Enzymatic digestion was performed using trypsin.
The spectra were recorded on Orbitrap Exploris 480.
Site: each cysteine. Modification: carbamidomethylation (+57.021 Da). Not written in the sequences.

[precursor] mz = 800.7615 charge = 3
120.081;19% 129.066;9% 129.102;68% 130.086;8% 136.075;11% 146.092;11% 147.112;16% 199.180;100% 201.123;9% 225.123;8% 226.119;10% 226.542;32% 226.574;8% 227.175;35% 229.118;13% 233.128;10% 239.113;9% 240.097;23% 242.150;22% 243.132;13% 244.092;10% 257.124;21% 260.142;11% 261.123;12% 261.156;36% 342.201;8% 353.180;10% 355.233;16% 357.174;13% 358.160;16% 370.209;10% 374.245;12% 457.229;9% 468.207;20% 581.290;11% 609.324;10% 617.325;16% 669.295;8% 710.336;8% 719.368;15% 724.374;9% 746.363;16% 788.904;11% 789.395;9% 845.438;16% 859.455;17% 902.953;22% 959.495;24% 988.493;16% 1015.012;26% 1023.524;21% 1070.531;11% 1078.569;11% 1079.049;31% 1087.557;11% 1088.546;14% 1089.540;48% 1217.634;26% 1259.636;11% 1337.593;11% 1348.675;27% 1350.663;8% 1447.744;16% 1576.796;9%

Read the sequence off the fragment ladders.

A neutral mass of 2399.263 Da follows from the precursor at m/z 800.7615 with charge 3+.

y series, read from the C-terminus, beginning at water plus a proton (19.018):
y1 147.112: +128.094 = K
y2 261.156: +114.044 = N
y? 617.325: +356.169 = residues not identified by this step
y? 746.363: +129.038 = E
y? 859.455: +113.092 = L/I
y? 988.493: +129.038 = E
y? 1089.540: +101.047 = T
y? 1217.634: +128.094 = K
y? 1348.675: +131.041 = M
y? 1447.744: +99.069 = V
y? 1576.796: +129.052 = E
How far from the last y ion to MH+? 823.47 = residues not identified by this step

b series, read from the N-terminus, starting from a proton (1.007):
b2 227.175: +226.168 = a mass that would fit L/I + L/I
b3 355.233: +128.058 = Q

Between the cleavages of b 355.233 and y 1576.796, by the precursor mass: 469.25 = residues not identified by this step

Together the steps give [gap 226.168]Q[gap 469.25]EVMKTELE[gap 356.169]NK, with each open stretch written as its mass. I and L are not distinguished.

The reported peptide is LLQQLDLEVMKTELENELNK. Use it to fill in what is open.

226.168 Da is LL, whose residues add up to 226.168.
469.25 Da is QLDL, whose residues add up to 469.254.
356.169 Da is NEL, whose residues add up to 356.170.
Calculated mass 2399.262 Da; observed 2399.263 Da.

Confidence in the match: secure
Peak assignments: 147.112 -> y1; 261.156 -> y2; 617.325 -> y5; 746.363 -> y6; 859.455 -> y7; 988.493 -> y8; 1089.540 -> y9; 1217.634 -> y10; 609.324 -> y10(2+); 1348.675 -> y11; 1447.744 -> y12; 724.374 -> y12(2+); 1576.796 -> y13; 788.904 -> y13(2+); 845.438 -> y14(2+); 902.953 -> y15(2+); 959.495 -> y16(2+); 1023.524 -> y17(2+); 1087.557 -> y18(2+); 227.175 -> b2; 355.233 -> b3; 129.102 -> y1-H2O; 130.086 -> y1-NH3; 1015.012 -> y17-NH3(2+); 1079.049 -> y18-NH3(2+); 199.180 -> a2; 201.123 -> internal LD-CO; 225.123 -> internal LE-H2O; 229.118 -> internal LD; 242.150 -> internal LQ; 243.132 -> internal LE; 244.092 -> internal EN; 257.124 -> internal QQ; 260.142 -> internal MK; 342.201 -> internal LDL; 357.174 -> internal QLD; 358.160 -> internal DLE; 370.209 -> internal LQQ; 457.229 -> internal DLEV